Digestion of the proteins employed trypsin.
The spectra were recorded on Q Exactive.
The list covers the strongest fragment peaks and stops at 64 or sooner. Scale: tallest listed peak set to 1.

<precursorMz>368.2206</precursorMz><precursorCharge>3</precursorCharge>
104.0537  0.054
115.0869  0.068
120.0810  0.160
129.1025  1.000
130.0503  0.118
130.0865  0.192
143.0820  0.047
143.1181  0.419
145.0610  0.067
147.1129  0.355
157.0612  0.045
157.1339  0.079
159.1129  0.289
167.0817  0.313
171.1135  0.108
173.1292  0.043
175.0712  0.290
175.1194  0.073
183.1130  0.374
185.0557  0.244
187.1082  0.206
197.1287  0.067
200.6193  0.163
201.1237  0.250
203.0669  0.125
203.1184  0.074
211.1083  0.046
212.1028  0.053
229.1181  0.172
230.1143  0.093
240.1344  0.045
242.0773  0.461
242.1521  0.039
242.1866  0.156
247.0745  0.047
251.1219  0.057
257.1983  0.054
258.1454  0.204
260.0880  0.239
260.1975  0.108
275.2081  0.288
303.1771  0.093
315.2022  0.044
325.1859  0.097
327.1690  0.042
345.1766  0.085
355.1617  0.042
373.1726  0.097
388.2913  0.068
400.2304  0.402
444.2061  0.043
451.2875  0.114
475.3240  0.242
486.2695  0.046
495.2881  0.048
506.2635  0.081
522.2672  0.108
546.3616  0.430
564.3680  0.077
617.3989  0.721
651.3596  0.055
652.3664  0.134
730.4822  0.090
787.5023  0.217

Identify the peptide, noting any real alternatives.
IDSGLAASLKK
Estimated confidence: almost certain, 99%
Other contenders: none

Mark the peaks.
147.1129 y1 | 275.2081 y2 | 388.2913 y3 | 475.3240 y4 | 546.3616 y5 | 617.3989 y6 | 730.4822 y7 | 787.5023 y8 | 495.2881 y10²⁺ | 229.1181 b2 | 373.1726 b4 | 129.1025 y1-H2O | 130.0865 y1-NH3 | 257.1983 y2-H2O | 211.1083 b2-H2O | 355.1617 b4-H2O | 201.1237 a2 | 345.1766 a4 | 212.1028 AAS-H2O internal | 230.1143 AAS internal | 240.1344 SGL-H2O internal | 242.0773 DSG-H2O internal | 242.1521 GLA internal | 258.1454 SGL internal | 260.0880 DSG internal

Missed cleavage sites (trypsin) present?
The count is 1, after K10.

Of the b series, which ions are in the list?
b2 and b4.

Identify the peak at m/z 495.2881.
The ion observed at m/z 495.2881 is y10²⁺. It represents the last 10 residues (DSGLAASLKK), charge 2+.